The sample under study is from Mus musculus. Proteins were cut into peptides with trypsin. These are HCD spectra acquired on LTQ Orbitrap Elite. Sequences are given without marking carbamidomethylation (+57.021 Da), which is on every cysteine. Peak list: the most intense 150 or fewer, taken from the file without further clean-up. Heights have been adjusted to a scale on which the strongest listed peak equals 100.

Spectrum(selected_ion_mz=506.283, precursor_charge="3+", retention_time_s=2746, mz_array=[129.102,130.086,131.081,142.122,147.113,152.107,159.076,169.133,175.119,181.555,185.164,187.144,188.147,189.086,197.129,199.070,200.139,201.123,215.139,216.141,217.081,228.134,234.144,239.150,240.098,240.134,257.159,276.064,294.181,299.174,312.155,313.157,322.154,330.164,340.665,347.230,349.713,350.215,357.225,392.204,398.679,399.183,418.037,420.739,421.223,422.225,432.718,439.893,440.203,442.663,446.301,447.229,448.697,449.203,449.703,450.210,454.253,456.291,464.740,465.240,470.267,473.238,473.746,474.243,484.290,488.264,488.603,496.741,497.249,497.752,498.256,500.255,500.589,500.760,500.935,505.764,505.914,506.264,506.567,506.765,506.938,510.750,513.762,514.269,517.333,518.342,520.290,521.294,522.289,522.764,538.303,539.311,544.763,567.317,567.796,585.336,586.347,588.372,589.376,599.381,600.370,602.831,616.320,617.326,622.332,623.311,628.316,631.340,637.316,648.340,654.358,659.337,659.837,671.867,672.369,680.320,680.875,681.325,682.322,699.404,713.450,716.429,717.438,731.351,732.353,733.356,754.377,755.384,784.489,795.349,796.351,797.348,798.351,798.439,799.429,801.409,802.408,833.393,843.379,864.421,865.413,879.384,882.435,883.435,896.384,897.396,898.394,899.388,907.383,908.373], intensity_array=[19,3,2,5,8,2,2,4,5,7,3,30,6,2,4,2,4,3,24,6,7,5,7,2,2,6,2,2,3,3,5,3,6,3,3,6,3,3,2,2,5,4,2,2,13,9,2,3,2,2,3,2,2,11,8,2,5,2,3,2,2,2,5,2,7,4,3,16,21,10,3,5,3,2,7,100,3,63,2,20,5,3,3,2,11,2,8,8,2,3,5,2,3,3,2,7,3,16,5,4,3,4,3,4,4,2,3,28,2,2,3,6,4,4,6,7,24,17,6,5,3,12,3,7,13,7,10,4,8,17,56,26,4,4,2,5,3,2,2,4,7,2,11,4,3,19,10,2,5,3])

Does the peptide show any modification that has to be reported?
No, there is none to report.

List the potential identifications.
KQGGITSEQAAVISK, probability 99%

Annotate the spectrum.
y1-H2O+ 129.102, y1-NH3+ 130.086, y1+ 147.113, y4-NH3++ 215.139, int(GGI) 228.134, y2+ 234.144, b2-H2O+ 239.150, b2-NH3+ 240.134, b2+ 257.159, y3+ 347.230, y7-H2O++ 349.713, b8-H2O++ 392.204, y4+ 446.301, a5+ 456.291, b5+ 484.290, y5+ 517.333, b6-H2O+ 567.317, b6+ 585.336, y6+ 588.372, y6+ isotope 589.376, y13-NH3++ 622.332, b7-H2O+ 654.358, b7+ 672.369, y7-NH3+ 699.404, y7+ 716.429, y7+ isotope 717.438, b8+ 801.409, b8+ isotope 802.408
Apparently also in the isolation window: LTDCVVM(+15.99)R, 2+, precursor 505.24. Ions: y1+ 175.119, y2+ 322.154, b3+ 330.164, y3+ 421.223, y4+ 520.290, y5+ 680.320, y6+ 795.349